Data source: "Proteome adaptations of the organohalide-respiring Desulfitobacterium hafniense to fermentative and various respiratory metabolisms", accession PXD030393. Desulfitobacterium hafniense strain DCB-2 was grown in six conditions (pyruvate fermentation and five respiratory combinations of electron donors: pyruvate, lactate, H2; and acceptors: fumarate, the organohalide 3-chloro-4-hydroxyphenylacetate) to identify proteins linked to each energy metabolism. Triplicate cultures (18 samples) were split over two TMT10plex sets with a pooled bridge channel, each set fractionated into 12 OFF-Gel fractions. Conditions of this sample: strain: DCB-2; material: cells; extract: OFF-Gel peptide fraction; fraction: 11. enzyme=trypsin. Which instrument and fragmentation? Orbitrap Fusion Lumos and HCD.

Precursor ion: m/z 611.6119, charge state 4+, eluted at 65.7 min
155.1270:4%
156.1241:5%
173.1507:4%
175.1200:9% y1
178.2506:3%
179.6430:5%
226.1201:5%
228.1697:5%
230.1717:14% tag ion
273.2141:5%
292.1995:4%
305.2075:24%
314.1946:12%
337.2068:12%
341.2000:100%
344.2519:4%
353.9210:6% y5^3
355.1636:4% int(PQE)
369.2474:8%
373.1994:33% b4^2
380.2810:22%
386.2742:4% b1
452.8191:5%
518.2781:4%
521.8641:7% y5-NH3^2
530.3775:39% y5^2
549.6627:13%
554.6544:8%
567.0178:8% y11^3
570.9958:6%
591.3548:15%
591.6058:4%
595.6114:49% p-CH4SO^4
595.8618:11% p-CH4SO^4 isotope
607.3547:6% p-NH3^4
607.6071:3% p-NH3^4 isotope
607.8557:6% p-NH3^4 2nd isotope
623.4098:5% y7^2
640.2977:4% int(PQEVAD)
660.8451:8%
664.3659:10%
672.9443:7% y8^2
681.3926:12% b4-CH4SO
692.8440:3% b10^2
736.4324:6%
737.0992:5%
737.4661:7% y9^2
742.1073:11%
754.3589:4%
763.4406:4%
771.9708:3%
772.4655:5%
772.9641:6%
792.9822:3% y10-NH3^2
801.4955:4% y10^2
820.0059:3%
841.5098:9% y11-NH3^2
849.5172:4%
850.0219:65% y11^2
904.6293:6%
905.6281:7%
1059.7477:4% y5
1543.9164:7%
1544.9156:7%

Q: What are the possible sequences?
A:
1) [TMT6plex]-RPM[Oxidation]DPQEVADGLK[TMT6plex]K[TMT6plex]R (0.99)

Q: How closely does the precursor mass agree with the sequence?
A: The error is +8.2 ppm, given a calculated m/z of 611.6069.